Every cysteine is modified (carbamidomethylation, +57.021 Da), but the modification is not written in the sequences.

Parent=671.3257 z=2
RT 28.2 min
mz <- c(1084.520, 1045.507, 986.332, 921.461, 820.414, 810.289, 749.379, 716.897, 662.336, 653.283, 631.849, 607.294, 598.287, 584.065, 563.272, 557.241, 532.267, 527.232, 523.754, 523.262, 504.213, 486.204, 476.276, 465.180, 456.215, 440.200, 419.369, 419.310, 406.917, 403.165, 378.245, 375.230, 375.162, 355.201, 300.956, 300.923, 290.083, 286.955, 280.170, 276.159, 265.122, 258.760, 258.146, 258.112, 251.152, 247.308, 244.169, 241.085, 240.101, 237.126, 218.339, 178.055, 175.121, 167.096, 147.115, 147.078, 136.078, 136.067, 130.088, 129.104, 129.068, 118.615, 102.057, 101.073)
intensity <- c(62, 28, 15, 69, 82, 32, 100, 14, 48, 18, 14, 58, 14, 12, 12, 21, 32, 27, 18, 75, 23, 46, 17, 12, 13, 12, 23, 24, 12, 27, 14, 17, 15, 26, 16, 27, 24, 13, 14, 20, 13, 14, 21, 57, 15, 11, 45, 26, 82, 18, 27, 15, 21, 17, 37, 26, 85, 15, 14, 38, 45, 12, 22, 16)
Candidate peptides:
#1 EQYTASGETVEK [0.90]
Mods: none | Molecular formula: C56H88N14O24 | Precursor error: +20.3 ppm | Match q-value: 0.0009 | Species: Carnobacterium divergens | Measured neutral mass: 1340.637 Da | Stretches of unproven order: E1-Q2, G7-E8
Assigned peaks:
147.115 → y1
276.159 → y2
375.230 → y3
476.276 → y4
662.336 → y6
749.379 → y7
820.414 → y8
921.461 → y9
1084.520 → y10
258.112 → b2
129.104 → y1-H2O
130.088 → y1-NH3
258.146 → y2-H2O
598.287 → y11-NH3++
240.101 → b2-H2O
241.085 → b2-NH3
403.165 → b3-H2O
504.213 → b4-H2O
102.057 → a1
237.126 → int. YT-CO
265.122 → int. YT
101.073 → imm(Q)
136.078 → imm(Y)

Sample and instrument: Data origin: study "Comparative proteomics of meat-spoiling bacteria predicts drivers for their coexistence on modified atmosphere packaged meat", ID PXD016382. The sample: material: bacterial cells; medium: meat simulation medium; time: exponential growth phase. Protein cleavage by trypsin. Instrument and fragmentation method: Q Exactive HF-X, HCD.